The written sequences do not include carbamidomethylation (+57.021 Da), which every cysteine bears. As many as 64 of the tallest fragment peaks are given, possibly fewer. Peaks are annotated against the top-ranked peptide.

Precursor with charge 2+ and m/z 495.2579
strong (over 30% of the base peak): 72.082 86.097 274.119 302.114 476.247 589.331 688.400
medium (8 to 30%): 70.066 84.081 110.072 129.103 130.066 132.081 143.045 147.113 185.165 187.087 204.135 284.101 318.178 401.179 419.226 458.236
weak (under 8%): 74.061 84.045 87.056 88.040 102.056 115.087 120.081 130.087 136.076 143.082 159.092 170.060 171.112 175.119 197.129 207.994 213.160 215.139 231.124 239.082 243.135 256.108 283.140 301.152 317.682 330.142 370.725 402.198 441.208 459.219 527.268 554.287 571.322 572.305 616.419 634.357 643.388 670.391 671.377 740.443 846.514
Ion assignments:
* 147.113 = y1 +K
* 204.135 = y2 +G
* 318.178 = y3 +N
* 419.226 = y4 +T
* 476.247 = y5 +G
* 589.331 = y6 +L
* 688.400 = y7 +V
* 302.114 = b2 +DW
* 401.179 = b3 +V
* 129.103 = y1-H2O
* 130.087 = y1-NH3
* 301.152 = y3-NH3
* 402.198 = y4-NH3
* 458.236 = y5-H2O
* 459.219 = y5-NH3
* 571.322 = y6-H2O
* 572.305 = y6-NH3
* 670.391 = y7-H2O
* 671.377 = y7-NH3
* 284.101 = b2-H2O
* 88.040 = a1
* 274.119 = a2
* 171.112 = int LG
* 185.165 = int VL-CO
* 213.160 = int VL
* 330.142 = int GTNG
* 72.082 = imm. V
* 74.061 = imm. T
* 84.081 = imm. K-NH3
* 86.097 = imm. L/I
* 87.056 = imm. N
* 159.092 = imm. W
Proposed sequence: DWVLGTNGK, 99%
Modifications: none
Mass error: +3.5 ppm
Bonds covered: 7 of 8
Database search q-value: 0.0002
Measured neutral mass: 988.501 Da
Order not fixed by the main ion series: D1-W2

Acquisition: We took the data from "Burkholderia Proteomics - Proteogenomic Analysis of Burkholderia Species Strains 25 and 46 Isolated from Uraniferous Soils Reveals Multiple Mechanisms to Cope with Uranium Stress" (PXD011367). The biological material was derived from Burkholderia sp. H5.7(2011). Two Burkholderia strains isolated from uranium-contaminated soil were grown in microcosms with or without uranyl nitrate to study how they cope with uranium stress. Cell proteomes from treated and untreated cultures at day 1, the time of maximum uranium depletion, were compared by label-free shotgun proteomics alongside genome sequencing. Digested with trypsin. The measurements were made on Q Exactive.